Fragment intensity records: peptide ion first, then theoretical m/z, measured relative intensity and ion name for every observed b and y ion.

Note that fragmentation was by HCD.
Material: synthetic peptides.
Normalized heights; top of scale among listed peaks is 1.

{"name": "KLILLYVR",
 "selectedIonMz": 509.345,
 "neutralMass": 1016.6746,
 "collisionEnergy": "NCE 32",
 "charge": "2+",
 "masses": [776.503,889.587,663.419,550.335,437.251,242.186,355.270,175.119,468.354,581.438,274.187,744.502,843.570,388.755],
 "heights": [1.00,0.58,0.56,0.26,0.13,0.10,0.10,0.09,0.05,0.02,0.02,0.01,0.01,0.01],
 "annotation": ["y6","y7","y5","y4","y3","b2","b3","y1","b4","b5","y2","b6","b7","y6²⁺"]}

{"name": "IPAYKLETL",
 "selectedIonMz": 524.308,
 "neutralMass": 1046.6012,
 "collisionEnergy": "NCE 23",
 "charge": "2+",
 "masses": [467.766,837.472,934.524,211.144,458.761,766.435,233.150,815.466,916.514,132.102,603.371,282.181,573.340,445.245,419.239,686.424,408.237,475.276,362.192],
 "heights": [1.00,0.13,0.11,0.05,0.05,0.04,0.03,0.02,0.02,0.01,0.01,0.01,0.01,0.01,0.01,0.01,0.01,0.01,0.01],
 "annotation": ["y8²⁺","y7","y8","b2","b8²⁺","y6","y2","b7","b8","y1","y5","b3","b5","b4","y7²⁺","b6","b7²⁺","y4","y3"]}

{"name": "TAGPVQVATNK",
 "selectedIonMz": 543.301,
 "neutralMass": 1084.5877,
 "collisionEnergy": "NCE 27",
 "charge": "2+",
 "masses": [457.259,913.510,428.748,173.092,660.367,147.113,433.241,230.114,492.777,856.489,532.309,362.203],
 "heights": [1.00,0.55,0.32,0.30,0.24,0.15,0.13,0.12,0.11,0.10,0.10,0.06],
 "annotation": ["y9²⁺","y9","y8²⁺","b2","y6","y1","y4","b3","y10²⁺","y8","y5","y3"]}

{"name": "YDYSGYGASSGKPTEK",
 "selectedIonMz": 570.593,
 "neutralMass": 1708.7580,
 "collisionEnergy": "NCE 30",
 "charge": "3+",
 "masses": [279.098,474.256,634.810,833.436,961.495,591.293,716.341,481.251,562.783,147.113,746.404,659.372,904.473,773.855,417.222,276.155,373.706,377.203,452.740,442.161,1124.558,602.351,586.214],
 "heights": [1.00,0.68,0.58,0.47,0.46,0.43,0.31,0.27,0.26,0.23,0.23,0.18,0.15,0.13,0.09,0.07,0.06,0.06,0.06,0.05,0.04,0.04,0.02],
 "annotation": ["b2","y4","y13²⁺","y8","y10","y12²⁺","y14²⁺","y10²⁺","y11²⁺","y1","y7","y6","y9","y15²⁺","y8²⁺","y2","y7²⁺","y3","y9²⁺","b3","y11","y5","b5"]}